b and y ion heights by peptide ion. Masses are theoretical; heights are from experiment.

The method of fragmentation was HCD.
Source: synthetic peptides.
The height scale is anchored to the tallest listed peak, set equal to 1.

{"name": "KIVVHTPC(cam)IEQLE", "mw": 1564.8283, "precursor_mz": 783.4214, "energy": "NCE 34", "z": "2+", "m_z": [148.06, 242.19, 261.14, 341.25, 389.20, 440.32, 468.26, 518.25, 524.80, 577.38, 589.32, 653.35, 678.43, 709.89, 719.37, 888.41, 935.51, 989.46, 1048.60, 1126.52, 1177.64, 1225.59, 1305.70, 1324.66], "y": [0.94, 0.17, 1.00, 0.25, 0.14, 0.31, 0.53, 0.08, 0.53, 0.56, 0.81, 0.83, 0.94, 0.19, 0.08, 0.25, 0.28, 0.06, 0.25, 0.08, 0.56, 0.08, 0.25, 0.06], "ann": ["y1", "b2", "y2", "b3", "y3", "b4", "b8²⁺", "y4", "b9²⁺", "b5", "b10²⁺", "b11²⁺", "b6", "b12²⁺", "y12²⁺", "y7", "b8", "y8", "b9", "y9", "b10", "y10", "b11", "y11"]}

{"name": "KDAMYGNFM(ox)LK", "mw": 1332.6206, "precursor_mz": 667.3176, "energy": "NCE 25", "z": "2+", "m_z": [147.11, 244.13, 260.20, 315.17, 407.23, 446.21, 464.21, 537.72, 554.30, 594.26, 609.27, 666.29, 668.34, 725.37, 780.33, 888.43, 927.40, 1019.47, 1074.44, 1090.51, 1187.52, 1205.53], "y": [0.34, 0.48, 0.35, 0.24, 0.10, 0.28, 0.02, 0.13, 0.08, 0.03, 0.30, 0.03, 0.09, 0.72, 0.06, 0.85, 0.10, 0.37, 0.34, 0.67, 0.33, 1.00], "ann": ["y1", "b2", "y2", "b3", "y3", "b4", "b8²⁺", "b9²⁺", "y4", "b10²⁺", "b5", "b6", "y5", "y6", "b7", "y7", "b8", "y8", "b9", "y9", "b10", "y10"]}

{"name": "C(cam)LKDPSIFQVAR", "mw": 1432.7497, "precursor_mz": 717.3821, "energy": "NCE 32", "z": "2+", "m_z": [175.12, 246.16, 274.12, 345.22, 402.22, 459.26, 473.28, 517.24, 580.82, 620.35, 733.44, 820.47, 917.52, 1032.55, 1160.64], "y": [0.07, 0.02, 0.12, 0.02, 0.02, 0.04, 0.02, 0.22, 0.11, 0.07, 0.04, 0.06, 1.00, 0.28, 0.15], "ann": ["y1", "y2", "b2", "y3", "b3", "y8²⁺", "y4", "b4", "y10²⁺", "y5", "y6", "y7", "y8", "y9", "y10"]}

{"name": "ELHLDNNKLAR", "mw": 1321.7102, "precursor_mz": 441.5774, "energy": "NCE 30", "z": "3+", "m_z": [175.12, 180.12, 243.13, 244.17, 246.16, 301.19, 358.21, 359.24, 380.19, 415.73, 472.27, 487.34, 493.28, 540.80, 597.34, 601.38, 608.30, 715.42, 722.35, 830.45, 836.39, 943.53], "y": [0.41, 0.02, 0.03, 0.06, 0.42, 0.06, 0.15, 1.00, 0.16, 0.18, 0.43, 0.19, 0.03, 0.44, 0.03, 0.04, 0.05, 0.06, 0.05, 0.14, 0.02, 0.07], "ann": ["y1", "y3²⁺", "b2", "y4²⁺", "y2", "y5²⁺", "y6²⁺", "y3", "b3", "y7²⁺", "y8²⁺", "y4", "b4", "y9²⁺", "y10²⁺", "y5", "b5", "y6", "b6", "y7", "b7", "y8"]}

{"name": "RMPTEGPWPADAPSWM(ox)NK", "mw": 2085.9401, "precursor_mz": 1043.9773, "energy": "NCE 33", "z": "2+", "m_z": [147.11, 261.16, 288.15, 408.19, 486.25, 594.27, 615.29, 619.78, 655.30, 672.31, 681.30, 769.37, 778.36, 840.39, 849.39, 900.41, 955.45, 964.42, 1035.46, 1052.50, 1123.54, 1132.51, 1238.56, 1309.60, 1406.65, 1472.66, 1493.68, 1679.76], "y": [0.08, 0.29, 0.11, 0.21, 0.05, 0.07, 0.34, 0.04, 0.04, 0.09, 0.05, 0.04, 0.20, 0.02, 0.15, 0.03, 0.49, 0.02, 0.13, 0.03, 0.08, 0.09, 1.00, 0.37, 0.02, 0.02, 0.11, 0.08], "ann": ["y1", "y2", "b2", "y3", "b4", "y4", "b5", "b11²⁺", "b12²⁺", "b6", "y5", "b7", "y6", "b15²⁺", "y7", "y16²⁺", "b8", "y8", "y9", "b9", "b10", "y10", "b11", "b12", "b13", "y13", "b14", "b15"]}

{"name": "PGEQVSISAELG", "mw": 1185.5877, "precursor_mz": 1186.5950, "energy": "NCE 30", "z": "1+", "m_z": [155.08, 284.12, 412.18, 511.25, 598.28, 711.37, 798.40, 869.44, 998.48, 1111.56], "y": [0.06, 0.36, 1.00, 0.78, 0.35, 0.23, 0.15, 0.10, 0.22, 0.11], "ann": ["b2", "b3", "b4", "b5", "b6", "b7", "b8", "b9", "b10", "b11"]}

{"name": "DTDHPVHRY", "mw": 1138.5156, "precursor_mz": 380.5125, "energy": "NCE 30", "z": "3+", "m_z": [217.08, 238.12, 287.66, 336.18, 338.18, 404.71, 462.23, 469.17, 475.24, 512.75, 574.31, 671.36], "y": [0.06, 0.06, 0.01, 0.30, 0.09, 0.22, 0.11, 0.02, 0.31, 0.08, 0.15, 1.00], "ann": ["b2", "y3²⁺", "y4²⁺", "y5²⁺", "y2", "y6²⁺", "y7²⁺", "b4", "y3", "y8²⁺", "y4", "y5"]}

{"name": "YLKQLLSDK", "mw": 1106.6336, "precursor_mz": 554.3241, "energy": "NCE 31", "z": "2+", "m_z": [147.11, 262.14, 277.15, 349.17, 405.25, 416.25, 462.26, 472.79, 533.31, 575.34, 646.39, 703.40, 759.48, 831.49, 846.51, 944.58, 961.54], "y": [0.20, 0.16, 0.24, 0.35, 0.04, 0.75, 0.20, 0.41, 0.13, 0.28, 0.07, 0.55, 0.08, 1.00, 0.04, 0.14, 0.06], "ann": ["y1", "y2", "b2", "y3", "b3", "y7²⁺", "y4", "y8²⁺", "b4", "y5", "b5", "y6", "b6", "y7", "b7", "y8", "b8"]}